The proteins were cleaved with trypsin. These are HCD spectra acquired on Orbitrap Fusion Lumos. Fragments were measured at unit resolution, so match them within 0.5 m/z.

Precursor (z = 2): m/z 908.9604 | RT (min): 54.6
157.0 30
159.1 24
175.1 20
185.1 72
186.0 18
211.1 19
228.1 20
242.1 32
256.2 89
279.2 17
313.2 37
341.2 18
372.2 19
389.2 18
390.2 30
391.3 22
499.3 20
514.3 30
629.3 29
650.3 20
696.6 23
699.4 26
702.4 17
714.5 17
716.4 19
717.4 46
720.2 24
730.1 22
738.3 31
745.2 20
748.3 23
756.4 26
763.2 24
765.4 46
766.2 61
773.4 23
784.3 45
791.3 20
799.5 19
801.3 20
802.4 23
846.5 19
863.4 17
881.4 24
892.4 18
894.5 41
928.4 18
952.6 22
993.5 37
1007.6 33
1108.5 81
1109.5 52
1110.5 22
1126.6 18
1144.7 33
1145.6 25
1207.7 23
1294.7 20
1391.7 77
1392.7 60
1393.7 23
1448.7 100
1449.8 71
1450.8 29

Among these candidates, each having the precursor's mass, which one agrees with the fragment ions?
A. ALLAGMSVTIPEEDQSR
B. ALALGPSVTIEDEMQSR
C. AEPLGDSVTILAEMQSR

B fits best. Counting the matched b and y ions gives 7 for A, 14 for B and 3 for C.

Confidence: 0.99
What each peak is: 175.1: y1 +R; 390.2: y3 +QS; 650.3: y5 +EM; 765.4: y6 +D; 894.5: y7 +E; 1007.6: y8 +I; 1108.5: y9 +T; 1207.7: y10 +V; 1294.7: y11 +S; 1391.7: y12 +P; 696.6: y12 2+; 1448.7: y13 +G; 185.1: b2 +AL; 256.2: b3 +A; 372.2: y3-H2O; 748.3: y6-NH3; 228.1: a3; 157.0: a2 or y1-H2O; 1109.5: y9 isotope; 1392.7: y12 isotope; 1449.8: y13 isotope